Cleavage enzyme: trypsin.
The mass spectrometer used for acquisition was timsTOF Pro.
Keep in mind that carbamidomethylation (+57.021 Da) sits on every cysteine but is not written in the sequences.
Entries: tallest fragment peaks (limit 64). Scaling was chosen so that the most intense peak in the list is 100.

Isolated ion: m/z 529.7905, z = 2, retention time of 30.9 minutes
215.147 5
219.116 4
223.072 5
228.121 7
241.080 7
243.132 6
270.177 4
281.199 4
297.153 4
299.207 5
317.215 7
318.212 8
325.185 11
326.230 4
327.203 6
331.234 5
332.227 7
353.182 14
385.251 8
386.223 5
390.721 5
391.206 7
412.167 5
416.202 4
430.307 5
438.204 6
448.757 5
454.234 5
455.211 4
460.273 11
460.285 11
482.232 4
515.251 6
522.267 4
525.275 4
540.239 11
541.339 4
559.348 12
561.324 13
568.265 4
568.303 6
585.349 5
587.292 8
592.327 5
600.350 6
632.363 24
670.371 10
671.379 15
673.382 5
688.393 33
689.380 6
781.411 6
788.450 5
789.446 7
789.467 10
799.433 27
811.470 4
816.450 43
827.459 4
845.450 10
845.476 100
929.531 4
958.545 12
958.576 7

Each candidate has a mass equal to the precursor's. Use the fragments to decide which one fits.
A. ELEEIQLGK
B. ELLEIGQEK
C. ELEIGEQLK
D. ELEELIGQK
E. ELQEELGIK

Option E, ELQEELGIK. Matched b and y fragment ions: 4 for A, 3 for B, 3 for C, 3 for D and 7 for E.

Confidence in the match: 0.99
Ions assigned:
mz,ion
243.132,b_2
299.207,y_3-18
317.215,y_3
353.182,b_3-18
430.307,y_4
482.232,b_4-18
541.339,y_5-18
559.348,y_5
670.371,y_6-18
688.393,y_6
799.433,y_7-17
816.450,y_7
929.531,y_8
Looks chimeric with: VLGGVATEALK [z=2] - b_4 327.203, y_3 331.234, y_5 561.324, y_6 632.363, y_8 788.450, y_9 845.476